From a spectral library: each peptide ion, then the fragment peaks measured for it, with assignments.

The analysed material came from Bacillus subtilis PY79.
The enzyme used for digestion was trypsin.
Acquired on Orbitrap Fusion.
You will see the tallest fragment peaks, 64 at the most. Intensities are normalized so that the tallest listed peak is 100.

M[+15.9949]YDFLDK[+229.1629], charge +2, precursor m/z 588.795
110.071;3.8  120.081;15.7(imm. F)  135.068;2.7  136.076;11.2(imm. Y)  148.043;3.6  148.076;2.3
174.092;9.5  175.119;2.2  176.160;5.0  178.231;4.9  188.160;3.1  191.082;2.5
202.087;7.8  219.113;41.7  228.062;8.3  230.171;44.4(intact tag)  233.165;2.5  235.108;5.9(internal DF-CO)
247.108;23.6(b2-CH4SO)  248.181;2.6  259.273;91.9  263.103;2.9(internal DF)  273.088;2.6  279.098;3.4(internal YD)
283.112;53.8(a2)  289.083;3.3  290.151;3.7  311.107;36.8(b2)  313.244;2.5  330.271;2.2
344.125;9.8  362.136;26.2(b3-CH4SO)  376.277;100.0(y1)  381.224;2.3  399.134;2.6  408.123;6.4(b3-H2O)
408.156;2.7  418.141;2.7  426.134;34.8(b3)  436.152;4.8  438.738;3.3  464.239;3.5
473.293;2.9(y2-H2O)  487.272;3.6  491.304;81.5(y2)  509.204;3.5(b4-CH4SO)  535.302;3.2  545.315;2.5
548.291;2.5  556.804;2.4  567.320;2.7  573.204;2.5(b4)  580.309;4.9  604.388;60.7(y3)
678.331;3.0  696.342;2.5  751.457;50.1(y4)  848.472;3.5(y5-H2O)  866.484;47.9(y5)  876.468;2.7
975.501;2.9  1001.477;3.5  1029.547;7.5(y6)  1039.531;13.4
How sure: high

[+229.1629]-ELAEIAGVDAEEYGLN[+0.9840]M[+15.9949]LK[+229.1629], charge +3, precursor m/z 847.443
102.055;7.6(imm. E)  136.076;13.4(imm. Y)  159.077;4.8(internal DA-CO)  173.056;15.9  178.231;7.3  187.072;6.9(internal DA)
201.087;6.4(internal AE)  227.103;7.1  230.171;29.2(intact tag)  241.083;5.0(internal EE-H2O)  259.093;6.8(internal EE)  259.268;80.4
272.125;7.4(internal GVD)  284.125;4.7  286.141;11.1(internal VDA)  298.141;7.4  316.115;6.4(internal DAE)  343.162;9.1(internal AGVD)
355.162;4.5  359.214;9.9(b1)  376.277;70.6(y1)  384.152;11.4  455.190;9.1  472.298;13.0(b2)
475.345;8.0  489.361;45.1(y2)  543.336;22.1(b3)  560.398;16.4  572.399;38.1(y3-CH4SO)  588.430;5.8
636.397;12.8(y3)  641.347;6.3  644.383;7.9(a4)  669.412;5.3  672.378;100.0(b4)  675.426;9.0
687.426;46.4(y4-CH4SO)  689.478;10.1  751.424;23.0(y4)  757.468;7.7(a5)  767.453;5.1(b5-H2O)  785.463;85.0(b5)
794.909;5.6  800.508;7.9(y5-CH4SO)  803.485;6.4  807.899;9.1  816.413;4.6  852.542;10.6
856.500;48.6(b6)  857.517;22.5  858.531;8.3  913.521;91.6(b7)  918.511;7.9  921.529;10.4(y6)
940.495;8.7  984.594;7.5(a8)  1012.589;23.8(b8)  1020.596;9.1(y7-CH4SO)  1031.596;4.6  1127.616;23.5(b9)
1198.652;6.0(b10)  1456.680;6.2  1462.746;5.3  2078.018;7.8
How sure: high